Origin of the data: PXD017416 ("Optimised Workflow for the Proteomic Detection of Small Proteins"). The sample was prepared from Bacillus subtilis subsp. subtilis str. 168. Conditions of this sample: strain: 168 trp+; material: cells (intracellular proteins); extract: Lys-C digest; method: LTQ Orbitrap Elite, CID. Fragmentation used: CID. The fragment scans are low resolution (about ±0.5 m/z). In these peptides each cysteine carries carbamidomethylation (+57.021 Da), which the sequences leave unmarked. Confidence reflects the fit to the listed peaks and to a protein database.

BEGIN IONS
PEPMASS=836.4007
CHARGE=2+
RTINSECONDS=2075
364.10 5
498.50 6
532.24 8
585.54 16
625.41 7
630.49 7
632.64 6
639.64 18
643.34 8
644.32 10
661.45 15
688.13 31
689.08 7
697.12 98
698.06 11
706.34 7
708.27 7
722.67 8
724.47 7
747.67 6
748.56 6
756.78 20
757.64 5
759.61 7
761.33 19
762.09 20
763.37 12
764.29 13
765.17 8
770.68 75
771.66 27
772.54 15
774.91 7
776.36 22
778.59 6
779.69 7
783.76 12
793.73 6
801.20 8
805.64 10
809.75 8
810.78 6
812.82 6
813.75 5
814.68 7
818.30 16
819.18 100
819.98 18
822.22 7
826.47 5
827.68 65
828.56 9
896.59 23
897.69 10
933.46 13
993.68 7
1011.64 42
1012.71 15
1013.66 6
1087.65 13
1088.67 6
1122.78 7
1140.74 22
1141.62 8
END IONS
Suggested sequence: EVRLSPTIDEHDFN [99%]
Formula: C72H110N20O26
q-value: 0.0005
Source protein: Translation initiation factor IF-3 (infC, P55872)
Taxon: Bacillus subtilis
Neutral mass: 1670.787 Da
Residues whose order the peaks leave open: E1-V2, R3-L4, P6-T7
Assigned peaks: y4 = 532.24, y5 = 661.45, y6 = 776.36, y9 = 1087.65, y12++ = 722.67, b4 = 498.50, b5 = 585.54, b7 = 783.76, b8 = 896.59, b9 = 1011.64, b10 = 1140.74, b11++ = 639.64, b12++ = 697.12, b13++ = 770.68, y5-H2O = 643.34, b9-H2O = 993.68, b10-H2O = 1122.78, y5-NH3 or y11++ = 644.32, p-H2O++ = 827.68, b8 isotope = 897.69, b9 isotope = 1012.71, y9 isotope = 1088.67, b10 isotope = 1141.62